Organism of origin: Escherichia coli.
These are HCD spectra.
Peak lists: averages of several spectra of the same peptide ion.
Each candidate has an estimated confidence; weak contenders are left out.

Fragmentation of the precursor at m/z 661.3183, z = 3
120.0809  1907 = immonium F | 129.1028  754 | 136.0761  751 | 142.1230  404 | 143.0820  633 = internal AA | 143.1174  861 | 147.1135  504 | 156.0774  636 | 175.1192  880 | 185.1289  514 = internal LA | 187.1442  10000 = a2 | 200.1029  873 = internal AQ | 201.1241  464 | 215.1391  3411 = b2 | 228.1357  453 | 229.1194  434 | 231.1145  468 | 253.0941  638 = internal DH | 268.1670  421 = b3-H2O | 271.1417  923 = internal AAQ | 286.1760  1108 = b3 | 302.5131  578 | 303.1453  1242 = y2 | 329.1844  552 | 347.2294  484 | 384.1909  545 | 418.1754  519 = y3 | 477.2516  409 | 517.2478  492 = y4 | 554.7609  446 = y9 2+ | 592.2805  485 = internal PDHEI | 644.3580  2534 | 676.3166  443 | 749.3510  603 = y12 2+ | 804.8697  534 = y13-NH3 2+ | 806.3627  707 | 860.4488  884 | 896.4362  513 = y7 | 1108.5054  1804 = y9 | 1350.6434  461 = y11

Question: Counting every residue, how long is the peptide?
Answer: Length: 17 residues.

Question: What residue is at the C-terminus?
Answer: Phenylalanine, symbol F.

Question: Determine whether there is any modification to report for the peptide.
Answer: The answer is no.

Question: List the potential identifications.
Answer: TLAAQFNQPDHEIVDHF
Posterior probability: 99%

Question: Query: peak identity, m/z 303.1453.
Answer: Ion: y2. m/z: 303.1453. Corresponds to the last 2 residues (HF), charge 1+.